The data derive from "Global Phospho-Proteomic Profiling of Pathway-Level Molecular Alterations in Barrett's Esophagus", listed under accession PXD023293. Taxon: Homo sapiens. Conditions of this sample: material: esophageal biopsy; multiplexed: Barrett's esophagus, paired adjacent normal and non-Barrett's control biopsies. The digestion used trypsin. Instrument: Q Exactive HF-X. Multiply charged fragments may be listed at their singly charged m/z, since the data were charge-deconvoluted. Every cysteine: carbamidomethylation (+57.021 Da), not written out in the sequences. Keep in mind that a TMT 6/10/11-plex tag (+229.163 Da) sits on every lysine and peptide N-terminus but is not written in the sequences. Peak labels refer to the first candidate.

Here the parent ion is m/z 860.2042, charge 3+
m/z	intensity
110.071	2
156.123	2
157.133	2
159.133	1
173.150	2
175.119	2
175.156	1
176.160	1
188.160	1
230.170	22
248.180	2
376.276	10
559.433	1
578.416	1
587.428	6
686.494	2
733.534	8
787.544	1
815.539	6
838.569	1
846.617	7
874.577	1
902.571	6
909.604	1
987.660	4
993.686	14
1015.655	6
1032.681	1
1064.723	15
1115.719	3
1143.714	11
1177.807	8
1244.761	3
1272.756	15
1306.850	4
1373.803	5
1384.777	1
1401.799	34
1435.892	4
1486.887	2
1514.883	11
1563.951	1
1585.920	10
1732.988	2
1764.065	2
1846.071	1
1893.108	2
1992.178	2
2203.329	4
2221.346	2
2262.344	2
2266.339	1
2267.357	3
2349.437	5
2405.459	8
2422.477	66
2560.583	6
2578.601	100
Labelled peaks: precursor 2578.601 | b8 1401.799 | intact tag 230.170 | b7 1272.756 | y5 1064.723 | y4 993.686 | b6 1143.714 | b9 1514.883 | b10 1585.920 | y1 376.276 | y2 733.534 | y6 1177.807 | y3 846.617 | b5 1015.655 | b3 815.539 | b4 902.571 | b1 587.428 | a8 1373.803 | b13 2203.329 | y7 1306.850 | a5 987.660 | y8 1435.892 | a6 1115.719 | a7 1244.761 | b11 1732.988 | b2 686.494 | a9 1486.887 | y11 1764.065 | y13 1992.178 | y12 1893.108 | b12 1846.071 | y9 1563.951 | b8-NH3 1384.777 | a1 559.433 | a4 874.577 | a3 787.544
Assignment: KVESLQEEIAFLKK
Probability: 99%
Modified residues: only the fixed ones
Formula: C108[13C]16H208N22[15N]4O31
Backbone bonds with an ion: 13 of 13
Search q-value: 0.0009
Source protein: Vimentin (VIM, P08670)
Location: 223-236
Protein's organism: Homo sapiens
Precursor neutral mass: 2577.591 Da
Order not fixed by the main ion series: none